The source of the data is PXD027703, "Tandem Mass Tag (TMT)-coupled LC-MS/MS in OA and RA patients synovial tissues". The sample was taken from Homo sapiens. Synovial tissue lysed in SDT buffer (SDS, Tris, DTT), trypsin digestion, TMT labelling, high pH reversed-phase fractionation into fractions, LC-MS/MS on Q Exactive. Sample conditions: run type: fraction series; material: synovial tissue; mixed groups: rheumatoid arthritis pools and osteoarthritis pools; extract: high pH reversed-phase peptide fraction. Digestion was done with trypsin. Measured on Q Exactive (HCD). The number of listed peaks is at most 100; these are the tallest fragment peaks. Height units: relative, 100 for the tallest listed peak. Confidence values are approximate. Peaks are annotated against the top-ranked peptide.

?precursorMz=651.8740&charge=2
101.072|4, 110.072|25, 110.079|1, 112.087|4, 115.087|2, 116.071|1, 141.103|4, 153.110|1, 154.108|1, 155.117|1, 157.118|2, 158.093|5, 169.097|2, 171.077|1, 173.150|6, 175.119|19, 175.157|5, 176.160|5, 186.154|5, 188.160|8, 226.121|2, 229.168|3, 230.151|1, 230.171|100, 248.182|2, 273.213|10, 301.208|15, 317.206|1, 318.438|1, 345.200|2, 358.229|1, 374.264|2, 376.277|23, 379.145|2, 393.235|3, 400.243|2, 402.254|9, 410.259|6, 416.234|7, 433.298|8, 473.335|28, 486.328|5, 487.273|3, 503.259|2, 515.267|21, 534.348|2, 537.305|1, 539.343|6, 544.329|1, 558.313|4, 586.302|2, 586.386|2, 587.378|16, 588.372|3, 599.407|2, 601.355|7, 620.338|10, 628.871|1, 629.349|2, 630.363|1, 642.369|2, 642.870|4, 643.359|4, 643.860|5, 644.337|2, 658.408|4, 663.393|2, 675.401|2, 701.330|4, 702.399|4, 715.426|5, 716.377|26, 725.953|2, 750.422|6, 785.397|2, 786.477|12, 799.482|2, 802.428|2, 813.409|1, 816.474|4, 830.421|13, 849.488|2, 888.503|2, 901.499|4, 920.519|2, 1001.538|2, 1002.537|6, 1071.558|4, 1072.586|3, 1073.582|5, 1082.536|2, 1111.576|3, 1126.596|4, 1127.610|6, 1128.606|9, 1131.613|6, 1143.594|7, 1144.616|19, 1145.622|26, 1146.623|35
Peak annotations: y1 = 376.277, y2 = 473.335, y3 = 587.378, y4 = 702.399, y6 = 901.499, y7 = 1002.537, b1 = 301.208, b2 = 402.254, b4 = 601.355, b5 = 716.377, b6 = 830.421, b6-17 = 813.409, a1 = 273.213, a2 = 374.264, a6 = 802.428, prec-18^2 = 642.870, prec-17^2 = 643.359, imm Q = 101.072, intact tag = 230.171, prec-17^2 13C = 643.860
Possible sequences:
* (+229.16)-ATAQDNPK(+229.16) | 99%
Chemical formula: C50[13C]8H97N13[15N]2O18
Monoisotopic mass: 1301.7345 Da
Share of listed intensity explained: 42%
Organism: Homo sapiens
Order not shown by the fragments: A3-Q4